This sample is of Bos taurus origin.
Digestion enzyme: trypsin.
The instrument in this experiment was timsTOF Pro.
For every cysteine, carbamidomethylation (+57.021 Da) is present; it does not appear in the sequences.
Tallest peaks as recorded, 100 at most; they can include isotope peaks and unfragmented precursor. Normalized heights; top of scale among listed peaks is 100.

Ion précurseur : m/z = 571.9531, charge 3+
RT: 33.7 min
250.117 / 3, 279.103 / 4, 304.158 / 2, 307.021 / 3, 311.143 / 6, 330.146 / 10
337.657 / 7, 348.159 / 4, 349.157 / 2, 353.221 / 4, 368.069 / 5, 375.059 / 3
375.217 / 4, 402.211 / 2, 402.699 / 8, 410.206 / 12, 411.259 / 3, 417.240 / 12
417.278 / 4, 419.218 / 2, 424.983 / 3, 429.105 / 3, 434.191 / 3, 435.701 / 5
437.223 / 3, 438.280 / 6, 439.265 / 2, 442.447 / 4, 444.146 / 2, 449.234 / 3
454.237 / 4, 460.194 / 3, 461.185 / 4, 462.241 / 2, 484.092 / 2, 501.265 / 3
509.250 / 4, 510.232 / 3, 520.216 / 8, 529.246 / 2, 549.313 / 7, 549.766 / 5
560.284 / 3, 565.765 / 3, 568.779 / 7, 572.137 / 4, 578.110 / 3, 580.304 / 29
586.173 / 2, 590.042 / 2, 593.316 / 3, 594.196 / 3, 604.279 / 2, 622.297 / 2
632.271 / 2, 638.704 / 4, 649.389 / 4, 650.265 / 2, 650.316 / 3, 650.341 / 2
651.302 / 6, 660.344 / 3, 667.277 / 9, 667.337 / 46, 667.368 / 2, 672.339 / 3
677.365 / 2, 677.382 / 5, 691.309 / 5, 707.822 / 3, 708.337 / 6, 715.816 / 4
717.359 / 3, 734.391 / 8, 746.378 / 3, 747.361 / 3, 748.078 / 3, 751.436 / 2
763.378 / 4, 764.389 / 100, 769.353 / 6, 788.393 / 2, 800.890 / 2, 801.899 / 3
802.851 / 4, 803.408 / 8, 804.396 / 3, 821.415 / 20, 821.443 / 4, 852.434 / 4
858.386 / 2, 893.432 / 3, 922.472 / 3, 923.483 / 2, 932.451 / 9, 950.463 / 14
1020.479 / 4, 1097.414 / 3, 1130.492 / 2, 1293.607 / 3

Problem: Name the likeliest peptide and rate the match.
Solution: LGLHQQGSEPSYLER
Probability correct: 99%

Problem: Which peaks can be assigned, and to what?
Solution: 304.158 (y2), 402.211 (b8-H2O 2+), 402.699 (b8-NH3 2+), 417.240 (y3), 510.232 (y9-H2O 2+), 549.313 (b5), 580.304 (y4), 650.316 (y5-NH3), 660.344 (b6-NH3), 667.337 (y5), 677.365 (b6), 717.359 (b7-NH3), 734.391 (b7), 746.378 (y6-H2O), 747.361 (y6-NH3), 763.378 (y13-H2O 2+), 764.389 (y6), 800.890 (y14 2+), 803.408 (b8-H2O), 804.396 (b8-NH3), 821.415 (b8), 893.432 (y7), 922.472 (a9), 923.483 (a9 M+1), 932.451 (b9-H2O), 950.463 (b9), 1020.479 (y9-NH3), 1293.607 (y11)

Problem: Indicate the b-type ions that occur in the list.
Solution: b5, b6, b7, b8 and b9.